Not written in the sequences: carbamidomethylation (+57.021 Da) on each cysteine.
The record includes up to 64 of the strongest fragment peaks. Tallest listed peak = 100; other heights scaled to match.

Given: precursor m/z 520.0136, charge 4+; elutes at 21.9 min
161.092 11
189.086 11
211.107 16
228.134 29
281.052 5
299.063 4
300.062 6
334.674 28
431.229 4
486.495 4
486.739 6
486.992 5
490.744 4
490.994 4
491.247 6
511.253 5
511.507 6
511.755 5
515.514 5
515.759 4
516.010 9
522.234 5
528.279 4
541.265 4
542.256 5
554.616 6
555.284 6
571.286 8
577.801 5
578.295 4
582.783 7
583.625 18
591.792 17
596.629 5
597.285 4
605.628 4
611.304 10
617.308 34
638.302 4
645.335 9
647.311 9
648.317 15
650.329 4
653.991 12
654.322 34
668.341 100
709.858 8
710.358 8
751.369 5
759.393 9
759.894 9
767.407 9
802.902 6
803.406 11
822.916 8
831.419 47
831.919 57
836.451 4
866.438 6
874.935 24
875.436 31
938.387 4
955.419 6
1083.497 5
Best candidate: VQTSGSVEHEQKVPGGFYK 99%
Mods: none | Formula: C92H141N25O30 | Monoisotopic mass: 2076.0276 Da | Mass error: -1.1 ppm | Cleavages seen: 10 of 18 | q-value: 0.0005 | Protein: Cytochrome c oxidase subunit 1 (ctaD1, A0A0D8FWS3) | Species: Ferrimicrobium acidiphilum | Neutral mass: 2076.025 Da | Order not fixed by the main ion series: V1-Q2, H9-K12, G15-K19
Marked peaks: internal-TS-CO at 161.092, internal-TS at 189.086, b2-NH3+ at 211.107, b2+ at 228.134, y6++ at 334.674, precursor-H2O++++ at 515.514, precursor-NH3++++ at 515.759, precursor-NH3++++ isotope at 516.010, internal-PGGFY at 522.234, b6-H2O+ at 542.256, y15+++ at 554.616, y5+ at 571.286, y16+++ at 583.625, y17+++ at 617.308, y11++ at 645.335, b12-NH3++ at 647.311, y6+ at 668.341, y12++ at 709.858, y12++ isotope at 710.358, y13++ at 759.393, y13++ isotope at 759.894, y7+ at 767.407, y14++ at 802.902, y14++ isotope at 803.406, y15++ at 831.419, y15++ isotope at 831.919, y16++ at 874.935, b17-H2O++ at 875.436

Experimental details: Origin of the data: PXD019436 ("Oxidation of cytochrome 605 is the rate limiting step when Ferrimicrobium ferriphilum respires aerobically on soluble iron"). Biological source: Ferrimicrobium acidiphilum DSM 19497. The sample: strain: DSM 19497; material: cells. Digestion of the proteins employed trypsin. Instrument: Orbitrap Fusion (fragmentation by HCD).